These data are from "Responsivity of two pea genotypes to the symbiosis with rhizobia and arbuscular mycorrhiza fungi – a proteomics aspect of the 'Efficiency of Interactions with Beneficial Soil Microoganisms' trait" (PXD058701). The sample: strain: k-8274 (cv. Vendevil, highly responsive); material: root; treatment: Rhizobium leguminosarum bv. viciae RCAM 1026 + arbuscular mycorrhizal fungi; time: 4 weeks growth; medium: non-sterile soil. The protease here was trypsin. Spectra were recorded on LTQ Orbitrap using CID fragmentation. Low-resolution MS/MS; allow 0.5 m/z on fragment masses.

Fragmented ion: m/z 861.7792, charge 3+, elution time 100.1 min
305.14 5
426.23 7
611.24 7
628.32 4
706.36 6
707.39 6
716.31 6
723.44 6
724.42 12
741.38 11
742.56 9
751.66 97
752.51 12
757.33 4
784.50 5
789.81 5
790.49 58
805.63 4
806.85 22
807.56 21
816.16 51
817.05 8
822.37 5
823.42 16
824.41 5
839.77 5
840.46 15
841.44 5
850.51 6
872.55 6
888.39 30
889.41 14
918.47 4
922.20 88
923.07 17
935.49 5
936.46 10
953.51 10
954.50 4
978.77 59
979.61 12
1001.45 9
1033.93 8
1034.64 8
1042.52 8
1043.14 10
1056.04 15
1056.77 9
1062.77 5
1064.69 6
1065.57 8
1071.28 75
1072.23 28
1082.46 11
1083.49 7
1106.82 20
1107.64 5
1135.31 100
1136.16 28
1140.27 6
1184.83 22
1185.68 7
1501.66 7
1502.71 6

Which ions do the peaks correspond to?
y3 (305.14), y8 (888.39), y9 (1001.45), y14 (1501.66), y14^2 (751.66), y15^2 (816.16), y16^2 (872.55), y17^2 (922.20), y18^2 (978.77), y19^2 (1042.52), y20^2 (1071.28), y21^2 (1106.82), y22^2 (1135.31), y23^2 (1184.83), y23^3 (790.49), b7 (628.32), b8 (741.38), b9 (840.46), b10 (953.51), b22^2 (1140.27), y15-18^2 (806.85), b7-17 (611.24), b8-18 (723.44), b8-17 (724.42), b9-18 (822.37), b9-17 (823.42), b10-18 (935.49), b10-17 (936.46), b11-17 (1065.57), b11 or b21^2 (1082.46), b9-17+i (824.41), b9+i (841.44), y8+i (889.41), b10+i (954.50), y14+i (1502.71)

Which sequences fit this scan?
1) TNVGAGQLVLEPQGFALPHYADSAK (0.99)

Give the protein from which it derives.
Cupin type-1 domain-containing protein (KIW84_071598, A0A9D4ZW94, Pisum sativum), residues 35 to 59.

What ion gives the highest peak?
m/z 1135.31 is y22^2: the last 22 residues (GAGQLVLEPQGFALPHYADSAK), charge 2+.

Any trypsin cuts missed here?
None present.